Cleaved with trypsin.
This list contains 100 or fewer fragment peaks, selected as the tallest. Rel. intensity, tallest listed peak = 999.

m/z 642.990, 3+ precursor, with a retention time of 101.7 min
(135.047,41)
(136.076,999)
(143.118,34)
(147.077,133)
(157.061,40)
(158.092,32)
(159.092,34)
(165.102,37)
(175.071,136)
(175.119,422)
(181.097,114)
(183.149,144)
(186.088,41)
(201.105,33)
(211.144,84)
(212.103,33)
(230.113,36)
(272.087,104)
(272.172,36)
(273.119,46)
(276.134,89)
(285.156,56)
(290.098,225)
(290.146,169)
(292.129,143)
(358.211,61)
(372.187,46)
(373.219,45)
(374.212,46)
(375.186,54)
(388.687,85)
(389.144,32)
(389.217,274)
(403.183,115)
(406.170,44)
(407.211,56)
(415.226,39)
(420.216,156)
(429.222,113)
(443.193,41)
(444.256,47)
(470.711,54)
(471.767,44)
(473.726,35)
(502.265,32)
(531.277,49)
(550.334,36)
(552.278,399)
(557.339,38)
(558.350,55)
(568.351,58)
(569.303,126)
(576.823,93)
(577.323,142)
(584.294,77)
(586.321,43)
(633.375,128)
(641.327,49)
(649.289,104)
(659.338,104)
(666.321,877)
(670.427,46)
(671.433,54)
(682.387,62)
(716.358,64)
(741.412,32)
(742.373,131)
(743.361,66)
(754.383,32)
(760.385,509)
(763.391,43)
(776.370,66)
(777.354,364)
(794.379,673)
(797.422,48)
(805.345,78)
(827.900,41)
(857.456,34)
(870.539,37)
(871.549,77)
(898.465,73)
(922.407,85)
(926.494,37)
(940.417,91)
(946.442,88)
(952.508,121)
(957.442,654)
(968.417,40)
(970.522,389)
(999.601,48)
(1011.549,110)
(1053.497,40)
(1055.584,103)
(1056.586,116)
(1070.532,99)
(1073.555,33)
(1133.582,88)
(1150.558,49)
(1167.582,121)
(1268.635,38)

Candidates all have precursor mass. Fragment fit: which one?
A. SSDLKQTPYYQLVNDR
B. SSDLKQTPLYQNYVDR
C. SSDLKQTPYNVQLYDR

The answer is B, SSDLKQTPLYQNYVDR.

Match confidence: 0.99
Peaks accounted for:
136.076,immonium Y
147.077,a2
157.061,b2-H2O
158.092,y1-NH3
175.071,b2
175.119,y1
183.149,int(PL-CO)
211.144,int(PL)
212.103,int(QT-H2O)
230.113,int(QT)
272.087,b3-H2O
273.119,y2-NH3
290.098,b3
290.146,y2
292.129,int(YQ)
358.211,int(KQT)
372.187,y3-NH3
375.186,a4
388.687,y6-H2O(2+)
389.217,y3
403.183,b4
406.170,int(YQN)
420.216,b8-H2O(2+)
429.222,b8(2+)
470.711,y7-NH3(2+)
502.265,int(PLYQ)
531.277,b5
552.278,y4
584.294,y9(2+)
641.327,b6-H2O
649.289,y5-NH3
659.338,b6
666.321,y5
742.373,b7-H2O
743.361,b7-NH3
754.383,y12-NH3(2+)
760.385,b7
776.370,y6-H2O
777.354,y6-NH3
794.379,y6
940.417,y7-NH3
952.508,b9-H2O
957.442,y7
970.522,b9
1053.497,y8-NH3
1070.532,y8
1133.582,b10
1150.558,y9-NH3
1167.582,y9
1268.635,y10
Likely interfering peptide: FQLTDIPPAER (2+), giving b2 276.134, y5 569.303, y6 682.387, y8 898.465, y9 1011.549